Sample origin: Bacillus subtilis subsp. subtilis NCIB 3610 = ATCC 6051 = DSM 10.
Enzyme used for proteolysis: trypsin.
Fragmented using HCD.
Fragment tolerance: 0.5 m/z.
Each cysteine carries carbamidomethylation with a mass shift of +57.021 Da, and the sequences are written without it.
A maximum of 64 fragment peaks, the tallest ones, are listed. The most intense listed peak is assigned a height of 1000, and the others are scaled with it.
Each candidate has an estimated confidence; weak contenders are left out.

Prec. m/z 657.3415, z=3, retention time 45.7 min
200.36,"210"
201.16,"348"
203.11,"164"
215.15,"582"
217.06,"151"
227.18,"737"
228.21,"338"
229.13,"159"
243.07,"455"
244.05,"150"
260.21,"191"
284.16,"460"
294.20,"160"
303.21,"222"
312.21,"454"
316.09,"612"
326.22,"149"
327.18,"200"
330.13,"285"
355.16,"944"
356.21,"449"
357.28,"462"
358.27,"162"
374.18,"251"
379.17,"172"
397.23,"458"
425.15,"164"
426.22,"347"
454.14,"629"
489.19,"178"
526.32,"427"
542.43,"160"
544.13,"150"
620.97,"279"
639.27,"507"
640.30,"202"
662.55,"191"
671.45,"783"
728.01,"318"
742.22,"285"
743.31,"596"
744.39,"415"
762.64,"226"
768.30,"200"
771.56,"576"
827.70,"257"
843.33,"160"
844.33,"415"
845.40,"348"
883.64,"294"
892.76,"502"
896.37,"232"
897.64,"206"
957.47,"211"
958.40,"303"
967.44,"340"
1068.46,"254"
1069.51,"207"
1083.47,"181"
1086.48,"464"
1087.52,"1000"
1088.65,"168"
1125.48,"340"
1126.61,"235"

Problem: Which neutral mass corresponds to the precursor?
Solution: That works out to 1969.003 Da: (m/z − 1.00728) × 3.

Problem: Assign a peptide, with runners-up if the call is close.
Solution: SVELSITDGTAQELEHLK
How sure: very high, 99%
Other contenders: -

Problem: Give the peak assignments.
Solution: {"y2 +LK": 260.21, "y3 +H": 397.23, "y4 +E": 526.32, "y5 +L": 639.27, "y6 +E": 768.30, "y7 +Q": 896.37, "y8 +A": 967.44, "y9 +T": 1068.46, "y10 +G": 1125.48, "y11++ +D": 620.97, "y12++ +T": 671.45, "y13++ +I": 728.01, "y14++ +S": 771.56, "y16++ +EL": 892.76, "b3 +SVE": 316.09, "y3-H2O": 379.17, "y5 isotope": 640.30, "y9 isotope": 1069.51, "y10 isotope": 1126.61}

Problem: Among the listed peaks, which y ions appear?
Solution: y2, y3, y4, y5, y6, y7, y8, y9, y10, y11, y12, y13, y14 and y16.

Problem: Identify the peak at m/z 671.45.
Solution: m/z 671.45 is labelled y12++, which refers to the last 12 residues (TDGTAQELEHLK), charge 2+.